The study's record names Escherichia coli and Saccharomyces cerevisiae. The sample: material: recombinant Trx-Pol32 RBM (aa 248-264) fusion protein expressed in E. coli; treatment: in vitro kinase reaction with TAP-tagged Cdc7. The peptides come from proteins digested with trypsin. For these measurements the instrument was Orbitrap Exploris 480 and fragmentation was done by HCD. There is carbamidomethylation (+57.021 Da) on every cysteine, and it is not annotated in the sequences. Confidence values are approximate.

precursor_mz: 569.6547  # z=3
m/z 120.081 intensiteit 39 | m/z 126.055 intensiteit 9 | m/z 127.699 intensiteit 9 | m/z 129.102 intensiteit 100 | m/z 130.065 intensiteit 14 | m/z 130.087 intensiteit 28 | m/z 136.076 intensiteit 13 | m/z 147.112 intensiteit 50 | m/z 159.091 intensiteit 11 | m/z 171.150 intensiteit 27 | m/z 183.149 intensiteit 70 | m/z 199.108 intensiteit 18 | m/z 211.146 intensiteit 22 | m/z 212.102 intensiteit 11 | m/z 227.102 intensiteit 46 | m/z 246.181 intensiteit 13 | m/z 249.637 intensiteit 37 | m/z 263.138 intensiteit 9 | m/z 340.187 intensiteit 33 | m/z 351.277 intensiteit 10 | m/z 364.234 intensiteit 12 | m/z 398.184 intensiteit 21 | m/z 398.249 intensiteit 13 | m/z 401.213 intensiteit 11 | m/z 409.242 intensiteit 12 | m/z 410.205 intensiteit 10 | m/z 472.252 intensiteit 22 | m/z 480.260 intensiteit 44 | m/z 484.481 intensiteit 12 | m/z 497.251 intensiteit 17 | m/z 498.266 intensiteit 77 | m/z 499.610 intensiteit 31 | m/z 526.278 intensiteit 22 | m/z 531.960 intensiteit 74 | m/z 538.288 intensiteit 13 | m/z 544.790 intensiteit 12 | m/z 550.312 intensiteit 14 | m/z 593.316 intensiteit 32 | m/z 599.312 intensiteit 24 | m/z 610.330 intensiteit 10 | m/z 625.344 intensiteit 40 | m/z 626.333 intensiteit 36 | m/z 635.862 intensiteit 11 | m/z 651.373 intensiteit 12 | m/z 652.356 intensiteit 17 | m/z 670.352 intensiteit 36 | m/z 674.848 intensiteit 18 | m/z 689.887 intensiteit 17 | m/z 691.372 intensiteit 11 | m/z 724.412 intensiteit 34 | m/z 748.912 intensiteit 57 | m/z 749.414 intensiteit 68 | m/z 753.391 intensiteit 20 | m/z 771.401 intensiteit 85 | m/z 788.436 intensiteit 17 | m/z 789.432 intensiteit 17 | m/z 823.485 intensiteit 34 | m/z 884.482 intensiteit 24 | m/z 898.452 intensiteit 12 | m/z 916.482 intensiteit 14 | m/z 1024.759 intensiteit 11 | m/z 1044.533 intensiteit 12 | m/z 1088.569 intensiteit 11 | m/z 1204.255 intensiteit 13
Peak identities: {"147.112": "y1+ +K", "246.181": "y2+ +V", "409.242": "y3+ +Y", "538.288": "y4+ +E", "651.373": "y5+ +L", "788.436": "y6+ +H", "916.482": "y7+ +Q", "1044.533": "y8+ +Q", "635.862": "y10++ +LL", "748.912": "y12++ +PE", "499.610": "y12+++", "531.960": "y13+++ +P", "211.146": "b2+ +IP", "129.102": "y1-H2O+", "130.087": "y1-NH3+", "771.401": "y6-NH3+", "691.372": "y11-H2O++", "183.149": "a2+", "340.187": "int PEL", "136.076": "Imm-Y", "749.414": "y12++ 13C"}
Top candidate: IPPELLQQHLEYVK
Reliability: confident
Elemental formula: C80H127N19O22
Theoretical neutral mass: 1705.9403 Da
Precursor error: +1.1 ppm
Intensity explained: 44%
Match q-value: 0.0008
From protein: Uncharacterized protein YhiI (yhiI, P37626)
Protein's organism: Escherichia coli
Neutral mass: 1705.942 Da